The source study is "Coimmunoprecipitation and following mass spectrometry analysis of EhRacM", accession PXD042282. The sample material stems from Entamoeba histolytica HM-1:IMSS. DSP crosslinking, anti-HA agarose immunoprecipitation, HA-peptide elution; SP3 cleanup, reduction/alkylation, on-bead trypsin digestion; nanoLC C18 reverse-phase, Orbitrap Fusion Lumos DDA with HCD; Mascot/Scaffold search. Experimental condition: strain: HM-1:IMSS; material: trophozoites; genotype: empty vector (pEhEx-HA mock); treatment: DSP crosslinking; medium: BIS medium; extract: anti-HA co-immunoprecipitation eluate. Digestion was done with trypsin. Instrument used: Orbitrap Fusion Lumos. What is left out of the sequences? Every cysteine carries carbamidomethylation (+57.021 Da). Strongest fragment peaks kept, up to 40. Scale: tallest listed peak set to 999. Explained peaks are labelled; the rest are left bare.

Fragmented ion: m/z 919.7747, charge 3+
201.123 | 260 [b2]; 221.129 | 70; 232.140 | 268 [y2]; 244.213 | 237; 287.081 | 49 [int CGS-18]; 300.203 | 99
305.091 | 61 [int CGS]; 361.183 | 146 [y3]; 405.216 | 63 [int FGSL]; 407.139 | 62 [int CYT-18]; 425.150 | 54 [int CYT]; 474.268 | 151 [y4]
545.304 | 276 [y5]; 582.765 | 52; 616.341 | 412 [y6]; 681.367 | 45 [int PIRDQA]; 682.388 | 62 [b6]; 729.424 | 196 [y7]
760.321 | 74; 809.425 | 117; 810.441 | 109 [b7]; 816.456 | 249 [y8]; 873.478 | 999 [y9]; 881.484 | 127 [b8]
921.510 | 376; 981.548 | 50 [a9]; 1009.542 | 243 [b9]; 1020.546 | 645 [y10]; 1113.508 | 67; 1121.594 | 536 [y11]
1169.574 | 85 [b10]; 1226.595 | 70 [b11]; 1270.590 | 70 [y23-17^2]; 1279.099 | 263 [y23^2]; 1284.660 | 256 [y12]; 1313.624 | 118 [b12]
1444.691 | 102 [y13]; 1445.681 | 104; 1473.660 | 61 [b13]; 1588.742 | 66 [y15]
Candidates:
1. VTPIRDQAQCGSCYTFGSLAALEGR, 0.99
Elemental formula: C116H185N35O39S2
Monoisotopic mass: 2756.3010 Da
Precursor error: +0.4 ppm
Intensity explained: 84%
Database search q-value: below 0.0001
Source protein: Cysteine proteinase 2 (CP2, Q01958)
Position in protein: 106-130
Neutral mass: 2756.302 Da
Stretches of unproven order: V1-T2, P3-D6, G24-R25